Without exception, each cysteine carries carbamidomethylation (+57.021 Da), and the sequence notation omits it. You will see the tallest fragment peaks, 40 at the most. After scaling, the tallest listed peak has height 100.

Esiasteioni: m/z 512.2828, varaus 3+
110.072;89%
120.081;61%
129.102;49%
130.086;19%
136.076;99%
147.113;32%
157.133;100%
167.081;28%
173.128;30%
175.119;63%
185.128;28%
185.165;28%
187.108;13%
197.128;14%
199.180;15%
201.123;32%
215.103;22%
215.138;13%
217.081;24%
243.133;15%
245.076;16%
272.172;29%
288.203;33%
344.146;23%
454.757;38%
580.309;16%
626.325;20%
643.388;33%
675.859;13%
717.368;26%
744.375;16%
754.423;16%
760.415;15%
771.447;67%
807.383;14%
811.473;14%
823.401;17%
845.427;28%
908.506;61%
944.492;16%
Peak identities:
* 175.119 = y1+
* 288.203 = y2+
* 643.388 = y5+
* 771.447 = y6+
* 908.506 = y7+
* 454.757 = y7++
* 626.325 = y10++
* 675.859 = y11++
* 185.128 = b2+
* 754.423 = y6-NH3+
* 157.133 = a2+
* 187.108 = int(VD-CO)
* 215.103 = int(VD)
* 217.081 = int(DE-CO)
* 245.076 = int(DE)
* 344.146 = int(VDE)
* 110.072 = imm H
Candidate: AIVDEVHQNQILR (0.99)
PTMs: none | Calculated mass: 1533.8263 Da | Share of listed intensity explained: 51% | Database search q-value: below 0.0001 | Protein match: Uncharacterized protein (JEQ12_000225, A0A6P3E672) | Position in protein: 9-21 | Protein's organism: Ovis aries | Precursor neutral mass: 1533.827 Da | Residues whose order the peaks leave open: A1-I2, D4-V6, N9-I11

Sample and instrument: Source species: Ovis aries. Conditions of this sample: strain: hair sheep. Protease used: trypsin. Tandem mass spectra were obtained on Q Exactive Plus.